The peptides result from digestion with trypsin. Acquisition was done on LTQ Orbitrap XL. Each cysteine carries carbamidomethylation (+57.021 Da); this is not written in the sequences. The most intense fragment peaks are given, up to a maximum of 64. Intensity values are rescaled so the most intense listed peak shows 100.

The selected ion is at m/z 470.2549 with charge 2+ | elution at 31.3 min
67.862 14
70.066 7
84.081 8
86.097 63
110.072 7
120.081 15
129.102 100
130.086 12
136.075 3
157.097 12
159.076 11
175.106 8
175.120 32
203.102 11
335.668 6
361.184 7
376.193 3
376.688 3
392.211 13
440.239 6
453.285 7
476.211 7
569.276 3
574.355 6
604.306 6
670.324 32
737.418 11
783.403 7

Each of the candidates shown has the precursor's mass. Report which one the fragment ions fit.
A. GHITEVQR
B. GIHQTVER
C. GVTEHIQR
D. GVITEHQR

Answer: D
The b and y ions that match come to 1 for A, 1 for B, 4 for C and 8 for D.

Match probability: 99%
Fragment assignments: L/I immonium at 86.097, H immonium at 110.072, a2 at 129.102, b2 at 157.097, y1 at 175.120, y5++ at 335.668, y6++ at 392.211, y3 at 440.239, y4 at 569.276, y5 at 670.324, y6 at 783.403